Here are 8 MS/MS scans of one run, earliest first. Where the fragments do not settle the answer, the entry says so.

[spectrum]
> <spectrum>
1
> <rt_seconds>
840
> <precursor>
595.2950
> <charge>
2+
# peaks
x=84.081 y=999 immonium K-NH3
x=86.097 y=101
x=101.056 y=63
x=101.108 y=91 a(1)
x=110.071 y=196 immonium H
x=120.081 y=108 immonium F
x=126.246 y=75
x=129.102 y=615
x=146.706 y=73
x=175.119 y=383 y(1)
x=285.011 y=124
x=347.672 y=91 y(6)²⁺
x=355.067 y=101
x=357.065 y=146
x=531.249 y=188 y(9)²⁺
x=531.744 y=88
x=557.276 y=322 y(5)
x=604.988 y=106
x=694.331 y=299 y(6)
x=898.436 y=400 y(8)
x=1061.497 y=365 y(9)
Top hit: KYGFHGTSHR
Reliability: 0.90
Calculated monoisotopic mass: 1188.5788 Da | Error: -2.8 ppm | Protein: Acetate kinase (ackA, E6MEM9) | Protein positions: 176-185

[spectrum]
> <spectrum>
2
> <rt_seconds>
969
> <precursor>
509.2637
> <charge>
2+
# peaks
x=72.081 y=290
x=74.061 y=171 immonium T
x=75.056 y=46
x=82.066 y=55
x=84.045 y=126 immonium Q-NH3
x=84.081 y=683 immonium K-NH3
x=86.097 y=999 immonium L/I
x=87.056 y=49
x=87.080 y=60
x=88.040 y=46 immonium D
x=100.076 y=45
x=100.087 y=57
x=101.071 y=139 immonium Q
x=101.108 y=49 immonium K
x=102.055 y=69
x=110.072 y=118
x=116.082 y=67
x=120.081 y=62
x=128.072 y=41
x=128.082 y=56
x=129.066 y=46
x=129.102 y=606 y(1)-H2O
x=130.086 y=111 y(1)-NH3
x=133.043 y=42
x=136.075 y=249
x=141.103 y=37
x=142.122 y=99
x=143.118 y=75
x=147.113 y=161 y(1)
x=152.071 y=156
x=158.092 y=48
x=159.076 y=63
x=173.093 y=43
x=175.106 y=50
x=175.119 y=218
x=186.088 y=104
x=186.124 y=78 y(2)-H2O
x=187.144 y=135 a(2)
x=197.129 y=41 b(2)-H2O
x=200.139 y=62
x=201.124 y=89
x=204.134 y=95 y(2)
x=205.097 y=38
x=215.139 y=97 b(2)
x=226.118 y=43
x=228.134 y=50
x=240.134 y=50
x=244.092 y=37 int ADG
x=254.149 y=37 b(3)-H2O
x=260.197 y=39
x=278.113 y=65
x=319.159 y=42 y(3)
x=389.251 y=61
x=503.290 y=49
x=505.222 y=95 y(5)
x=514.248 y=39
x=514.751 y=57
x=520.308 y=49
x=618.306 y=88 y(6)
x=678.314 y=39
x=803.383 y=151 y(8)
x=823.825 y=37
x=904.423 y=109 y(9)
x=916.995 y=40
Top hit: ITGQIDADGK
Reliability: 0.95
Calculated monoisotopic mass: 1016.5138 Da | Error: -1.0 ppm | Protein: PTS system, glucose-like IIB component (HMP0721_1364, E6MH79) | Protein positions: 116-125

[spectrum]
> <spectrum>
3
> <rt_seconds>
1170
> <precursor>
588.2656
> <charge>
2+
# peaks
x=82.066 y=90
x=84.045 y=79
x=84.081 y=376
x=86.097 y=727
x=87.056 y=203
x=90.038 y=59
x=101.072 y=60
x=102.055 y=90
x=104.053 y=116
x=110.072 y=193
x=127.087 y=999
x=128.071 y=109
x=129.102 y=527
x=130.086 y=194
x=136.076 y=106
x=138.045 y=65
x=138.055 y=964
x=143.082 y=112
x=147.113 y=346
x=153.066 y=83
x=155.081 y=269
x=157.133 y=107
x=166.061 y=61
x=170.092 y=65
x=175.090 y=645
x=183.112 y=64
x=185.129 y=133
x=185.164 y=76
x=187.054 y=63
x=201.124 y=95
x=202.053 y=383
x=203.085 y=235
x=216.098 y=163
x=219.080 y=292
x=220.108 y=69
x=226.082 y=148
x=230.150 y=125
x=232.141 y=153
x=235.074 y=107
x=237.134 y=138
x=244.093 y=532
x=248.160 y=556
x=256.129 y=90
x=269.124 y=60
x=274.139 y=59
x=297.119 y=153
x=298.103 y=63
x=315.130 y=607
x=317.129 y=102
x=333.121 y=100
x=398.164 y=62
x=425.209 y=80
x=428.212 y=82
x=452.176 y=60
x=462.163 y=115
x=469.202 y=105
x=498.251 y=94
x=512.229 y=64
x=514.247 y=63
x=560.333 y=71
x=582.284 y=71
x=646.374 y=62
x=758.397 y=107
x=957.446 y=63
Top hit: unidentified

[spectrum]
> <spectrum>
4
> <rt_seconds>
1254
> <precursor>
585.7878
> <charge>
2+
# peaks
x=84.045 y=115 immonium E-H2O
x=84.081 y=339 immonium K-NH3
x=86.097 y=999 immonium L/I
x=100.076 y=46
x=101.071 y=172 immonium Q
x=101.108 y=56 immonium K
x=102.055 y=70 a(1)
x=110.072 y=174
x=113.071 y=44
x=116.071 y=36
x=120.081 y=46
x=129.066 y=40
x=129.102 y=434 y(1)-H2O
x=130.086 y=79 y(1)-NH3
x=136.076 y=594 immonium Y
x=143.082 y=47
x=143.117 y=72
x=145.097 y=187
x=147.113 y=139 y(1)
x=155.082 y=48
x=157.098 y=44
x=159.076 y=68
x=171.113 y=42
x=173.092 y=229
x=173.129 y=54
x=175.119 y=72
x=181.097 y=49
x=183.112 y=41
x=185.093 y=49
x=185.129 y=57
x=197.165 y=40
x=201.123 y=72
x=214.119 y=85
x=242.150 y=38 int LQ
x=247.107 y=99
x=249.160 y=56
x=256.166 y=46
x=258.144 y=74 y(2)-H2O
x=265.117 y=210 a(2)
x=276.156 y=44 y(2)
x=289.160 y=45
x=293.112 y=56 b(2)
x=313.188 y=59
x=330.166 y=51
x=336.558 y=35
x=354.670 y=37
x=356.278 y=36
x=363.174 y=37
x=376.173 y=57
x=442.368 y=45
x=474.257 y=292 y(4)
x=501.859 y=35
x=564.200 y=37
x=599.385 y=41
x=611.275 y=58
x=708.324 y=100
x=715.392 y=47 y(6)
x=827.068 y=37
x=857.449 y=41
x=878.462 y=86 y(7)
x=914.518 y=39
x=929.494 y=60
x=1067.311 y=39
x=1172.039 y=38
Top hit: EYYLQPTEK
Reliability: 0.70

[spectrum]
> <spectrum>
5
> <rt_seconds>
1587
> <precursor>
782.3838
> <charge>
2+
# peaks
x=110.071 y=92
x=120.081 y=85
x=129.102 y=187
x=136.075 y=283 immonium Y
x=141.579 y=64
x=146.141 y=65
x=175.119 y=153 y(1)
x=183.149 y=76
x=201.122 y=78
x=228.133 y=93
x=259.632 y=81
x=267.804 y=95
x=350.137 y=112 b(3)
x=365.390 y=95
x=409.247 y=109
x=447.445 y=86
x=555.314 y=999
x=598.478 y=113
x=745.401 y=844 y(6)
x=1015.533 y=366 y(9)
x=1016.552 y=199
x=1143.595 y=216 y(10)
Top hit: EGYAQGNVPMQTLR
Reliability: 0.90
Calculated monoisotopic mass: 1562.7511 Da | Error: +1.2 ppm | Protein: Small ribosomal subunit protein uS3 (rpsC, E6MHM0) | Protein positions: 166-179

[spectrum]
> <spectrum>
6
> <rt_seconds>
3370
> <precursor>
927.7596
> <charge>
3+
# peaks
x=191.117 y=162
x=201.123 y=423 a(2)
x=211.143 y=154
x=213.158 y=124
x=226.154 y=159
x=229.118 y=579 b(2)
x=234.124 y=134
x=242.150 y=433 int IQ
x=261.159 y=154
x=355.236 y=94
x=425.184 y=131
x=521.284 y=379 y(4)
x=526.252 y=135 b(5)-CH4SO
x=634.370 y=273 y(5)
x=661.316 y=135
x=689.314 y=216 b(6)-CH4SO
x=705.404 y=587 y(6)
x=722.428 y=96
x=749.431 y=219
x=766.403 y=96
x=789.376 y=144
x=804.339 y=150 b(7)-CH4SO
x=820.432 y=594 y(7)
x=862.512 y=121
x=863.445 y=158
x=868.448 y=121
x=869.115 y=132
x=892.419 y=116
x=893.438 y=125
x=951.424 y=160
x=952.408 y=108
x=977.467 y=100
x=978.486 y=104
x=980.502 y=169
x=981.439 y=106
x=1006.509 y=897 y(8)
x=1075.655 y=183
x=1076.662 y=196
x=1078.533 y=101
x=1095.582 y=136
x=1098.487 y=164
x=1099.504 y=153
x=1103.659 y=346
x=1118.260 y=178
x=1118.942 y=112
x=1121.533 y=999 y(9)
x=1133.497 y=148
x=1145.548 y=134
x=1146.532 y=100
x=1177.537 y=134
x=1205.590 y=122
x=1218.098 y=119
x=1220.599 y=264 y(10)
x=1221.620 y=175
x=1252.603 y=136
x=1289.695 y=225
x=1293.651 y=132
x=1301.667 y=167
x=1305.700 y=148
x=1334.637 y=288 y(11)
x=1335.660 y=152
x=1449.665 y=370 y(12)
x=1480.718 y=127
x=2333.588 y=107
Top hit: VEVM[Oxidation]DYDFFK[Acetyl]DNVDWDAIQAFR
Reliability: 0.90
Calculated monoisotopic mass: 2780.2428 Da | Error: +5.1 ppm | Protein: Pyruvate:ferredoxin oxidoreductase (nifJ, E6MEU9) | Protein positions: 188-209

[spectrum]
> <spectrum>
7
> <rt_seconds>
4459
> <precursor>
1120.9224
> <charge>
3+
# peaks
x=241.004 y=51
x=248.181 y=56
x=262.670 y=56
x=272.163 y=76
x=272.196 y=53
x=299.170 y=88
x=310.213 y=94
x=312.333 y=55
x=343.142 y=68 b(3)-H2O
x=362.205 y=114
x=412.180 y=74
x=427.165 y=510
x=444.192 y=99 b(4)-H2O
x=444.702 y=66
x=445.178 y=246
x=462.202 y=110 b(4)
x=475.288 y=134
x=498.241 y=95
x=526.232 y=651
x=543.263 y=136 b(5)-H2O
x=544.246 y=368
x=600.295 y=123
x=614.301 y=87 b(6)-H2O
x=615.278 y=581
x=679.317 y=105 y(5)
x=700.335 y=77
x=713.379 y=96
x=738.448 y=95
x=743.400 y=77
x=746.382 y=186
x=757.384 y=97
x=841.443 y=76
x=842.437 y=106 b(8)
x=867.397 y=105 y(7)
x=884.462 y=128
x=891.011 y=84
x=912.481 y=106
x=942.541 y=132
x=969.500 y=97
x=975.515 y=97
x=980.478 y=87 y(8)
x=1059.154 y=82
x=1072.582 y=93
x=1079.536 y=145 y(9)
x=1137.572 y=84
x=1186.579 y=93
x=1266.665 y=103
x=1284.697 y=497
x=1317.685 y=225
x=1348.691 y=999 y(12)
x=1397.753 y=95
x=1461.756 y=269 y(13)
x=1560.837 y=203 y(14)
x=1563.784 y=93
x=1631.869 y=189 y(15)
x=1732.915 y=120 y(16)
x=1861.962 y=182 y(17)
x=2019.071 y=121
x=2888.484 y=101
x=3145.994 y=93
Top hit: C[Carbamidomethyl]SLTVALPVISAMGVETAVIPTAVLSTHTM[Oxidation]FK
Reliability: 0.90
Calculated monoisotopic mass: 3359.7543 Da | Error: -2.7 ppm | Protein: pyridoxal kinase (HMP0721_1748, E6MIB3) | Protein positions: 16-47

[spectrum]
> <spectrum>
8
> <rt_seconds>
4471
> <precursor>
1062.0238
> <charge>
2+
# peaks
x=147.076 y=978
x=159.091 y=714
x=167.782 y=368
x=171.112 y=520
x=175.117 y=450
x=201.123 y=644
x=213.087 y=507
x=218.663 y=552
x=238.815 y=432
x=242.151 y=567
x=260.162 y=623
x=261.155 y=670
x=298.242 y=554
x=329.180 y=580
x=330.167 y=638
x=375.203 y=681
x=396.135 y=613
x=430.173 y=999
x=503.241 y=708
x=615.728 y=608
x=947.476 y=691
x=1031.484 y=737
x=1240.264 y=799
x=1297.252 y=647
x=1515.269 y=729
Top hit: unidentified

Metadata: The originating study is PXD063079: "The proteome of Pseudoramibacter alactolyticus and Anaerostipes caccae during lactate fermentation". Organisms in this study: Anaerostipes caccae and Pseudoramibacter alactolyticus. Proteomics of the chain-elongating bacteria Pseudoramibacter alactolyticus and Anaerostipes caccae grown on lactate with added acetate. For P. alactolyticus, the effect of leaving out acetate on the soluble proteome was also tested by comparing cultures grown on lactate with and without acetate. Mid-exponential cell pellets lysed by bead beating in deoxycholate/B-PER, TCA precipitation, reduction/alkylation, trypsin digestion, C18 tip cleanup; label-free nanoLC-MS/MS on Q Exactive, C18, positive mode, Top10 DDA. Sample conditions: material: cells; time: mid-exponential phase. Proteins were digested with trypsin. Data were collected with HCD fragmentation on Q Exactive.